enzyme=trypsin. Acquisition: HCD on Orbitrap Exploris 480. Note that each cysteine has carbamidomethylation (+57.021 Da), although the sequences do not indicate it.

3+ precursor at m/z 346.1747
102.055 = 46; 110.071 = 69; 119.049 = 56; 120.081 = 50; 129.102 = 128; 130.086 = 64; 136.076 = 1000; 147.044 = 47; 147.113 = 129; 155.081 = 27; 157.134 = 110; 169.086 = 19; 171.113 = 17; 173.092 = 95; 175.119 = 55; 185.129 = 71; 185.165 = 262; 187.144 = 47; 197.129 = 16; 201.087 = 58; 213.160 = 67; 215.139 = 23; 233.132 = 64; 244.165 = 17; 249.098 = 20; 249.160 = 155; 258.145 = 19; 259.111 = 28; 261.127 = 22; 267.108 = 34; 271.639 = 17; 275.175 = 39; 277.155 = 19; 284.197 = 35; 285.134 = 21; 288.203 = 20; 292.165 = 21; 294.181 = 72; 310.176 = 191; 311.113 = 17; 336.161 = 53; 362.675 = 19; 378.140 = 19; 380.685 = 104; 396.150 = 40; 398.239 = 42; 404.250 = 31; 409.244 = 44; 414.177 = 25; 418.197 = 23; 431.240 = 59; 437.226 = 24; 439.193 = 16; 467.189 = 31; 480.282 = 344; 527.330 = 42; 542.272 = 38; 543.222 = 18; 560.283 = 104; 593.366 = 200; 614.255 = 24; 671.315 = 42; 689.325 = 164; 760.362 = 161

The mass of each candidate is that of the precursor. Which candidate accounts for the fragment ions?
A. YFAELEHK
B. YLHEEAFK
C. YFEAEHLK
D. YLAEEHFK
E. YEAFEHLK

Option D, YLAEEHFK. Matched b and y fragment ions: 2 for A, 6 for B, 2 for C, 9 for D and 2 for E.

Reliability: near certain, 99%
What each peak is:
- 136.076: imm. Y
- 689.325: y5
- 760.362: y6
- 249.160: a2
- 147.113: y1
- 129.102: y1-18
- 157.134: int. LA-28
- 560.283: y4
- 380.685: y6(2+)
- 173.092: int. AE-28
- 294.181: y2
- 185.129: int. LA
- 110.071: imm. H
- 130.086: y1-17
- 431.240: y3
- 201.087: int. AE
- 336.161: y5-18(2+)
- 120.081: imm. F
- 102.055: imm. E
- 671.315: y5-18
- 396.150: int. EEH
- 542.272: y4-18
- 267.108: int. EH
- 467.189: int. AEEH
- 414.177: int. EHF
- 437.226: y7(2+)
- 285.134: int. HF
- 249.098: int. EH-18
- 277.155: b2
- 378.140: int. EEH-18
- 543.222: int. EEHF
- 271.639: y4-18(2+)